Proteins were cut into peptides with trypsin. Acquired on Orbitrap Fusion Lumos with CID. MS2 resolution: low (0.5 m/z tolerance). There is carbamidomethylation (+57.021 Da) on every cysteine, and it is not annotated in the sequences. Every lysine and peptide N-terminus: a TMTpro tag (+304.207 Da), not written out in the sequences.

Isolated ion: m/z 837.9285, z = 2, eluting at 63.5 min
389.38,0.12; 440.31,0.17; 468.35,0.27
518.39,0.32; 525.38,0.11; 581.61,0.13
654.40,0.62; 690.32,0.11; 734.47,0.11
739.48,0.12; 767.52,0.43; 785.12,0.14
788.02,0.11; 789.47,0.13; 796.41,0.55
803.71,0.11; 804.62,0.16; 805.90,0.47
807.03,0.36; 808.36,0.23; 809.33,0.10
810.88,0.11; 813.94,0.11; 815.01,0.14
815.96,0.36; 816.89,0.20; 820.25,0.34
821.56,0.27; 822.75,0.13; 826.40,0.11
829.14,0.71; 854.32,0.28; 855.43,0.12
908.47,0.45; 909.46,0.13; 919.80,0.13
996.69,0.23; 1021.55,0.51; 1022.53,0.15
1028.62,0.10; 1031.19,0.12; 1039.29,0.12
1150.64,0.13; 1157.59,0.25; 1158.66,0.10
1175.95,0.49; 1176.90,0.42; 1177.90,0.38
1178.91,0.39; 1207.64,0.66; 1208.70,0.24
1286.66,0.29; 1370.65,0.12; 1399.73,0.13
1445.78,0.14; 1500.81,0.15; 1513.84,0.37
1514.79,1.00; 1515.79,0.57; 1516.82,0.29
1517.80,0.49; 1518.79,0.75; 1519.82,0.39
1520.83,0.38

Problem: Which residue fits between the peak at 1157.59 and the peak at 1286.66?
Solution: Observed 129.07, residue mass 129.04, matched to glutamate (E).

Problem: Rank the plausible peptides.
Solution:
1. YGEISSSEEITR (confidence 99%)

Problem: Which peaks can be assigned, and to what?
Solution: 829.14 p-H2O^2, 1207.64 y11, 654.40 b3, 1021.55 y9, 908.47 y8, 767.52 b4, 518.39 y4, 1286.66 b9, 468.35 b1, 821.56 y7, 1157.59 b8, 1208.70 y11 isotope, 440.31 a1, 1500.81 b11, 1022.53 y9 isotope, 909.46 y8 isotope, 1150.64 y10, 822.75 y7 isotope, 1399.73 b10, 739.48 a4, 389.38 y3, 734.47 y6, 525.38 b2, 1028.62 b7, 1158.66 b8 isotope

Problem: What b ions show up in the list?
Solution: b1, b2, b3, b4, b7, b8, b9, b10 and b11.

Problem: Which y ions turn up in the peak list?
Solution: y3, y4, y6, y7, y8, y9, y10 and y11.

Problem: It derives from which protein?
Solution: DOP1 leucine zipper like protein B (Dop1b, A0ABK0LFK5), residues 2222 to 2233; number of other genes with the same peptide: 1.